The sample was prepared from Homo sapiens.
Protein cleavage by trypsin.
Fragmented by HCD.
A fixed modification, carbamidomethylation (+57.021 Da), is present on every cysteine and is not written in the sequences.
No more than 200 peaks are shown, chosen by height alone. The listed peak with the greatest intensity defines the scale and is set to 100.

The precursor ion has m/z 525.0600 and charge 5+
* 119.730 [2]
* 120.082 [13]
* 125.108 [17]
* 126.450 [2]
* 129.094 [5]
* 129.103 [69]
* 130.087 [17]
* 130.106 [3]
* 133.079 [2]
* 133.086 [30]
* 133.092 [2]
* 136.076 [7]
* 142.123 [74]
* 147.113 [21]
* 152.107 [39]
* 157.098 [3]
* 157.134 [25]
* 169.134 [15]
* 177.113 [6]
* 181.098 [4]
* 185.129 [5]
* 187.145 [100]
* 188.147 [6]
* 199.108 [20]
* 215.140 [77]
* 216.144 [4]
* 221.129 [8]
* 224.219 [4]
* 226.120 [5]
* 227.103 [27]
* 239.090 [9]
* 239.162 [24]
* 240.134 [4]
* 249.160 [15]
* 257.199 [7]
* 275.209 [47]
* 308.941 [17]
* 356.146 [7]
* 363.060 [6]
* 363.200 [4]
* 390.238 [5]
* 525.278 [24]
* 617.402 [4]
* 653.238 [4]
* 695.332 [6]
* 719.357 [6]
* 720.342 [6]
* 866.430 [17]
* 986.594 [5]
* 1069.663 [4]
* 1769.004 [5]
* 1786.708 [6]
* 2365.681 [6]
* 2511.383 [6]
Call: LTPEEIERMVNDAEKFAEEDKK (90%)
Mass error: -2.1 ppm
Explained intensity: 47%
Bond coverage: 6 of 21
From protein: Endoplasmic reticulum chaperone BiP (HSPA5, P11021)
Protein's organism: Homo sapiens
Neutral mass: 2620.264 Da
Fragment assignments: 147.113 [y1+], 275.209 [y2+], 390.238 [y3+], 719.357 [y6+], 866.430 [y7+], 215.140 [b2+], 129.103 [y1-H2O+], 130.087 [y1-NH3+], 257.199 [y2-H2O+], 187.145 [a2+], 356.146 [internal-PEE], 120.082 [imm F], 130.106 [y1-H2O+ isotope], 188.147 [a2+ isotope], 216.144 [b2+ isotope]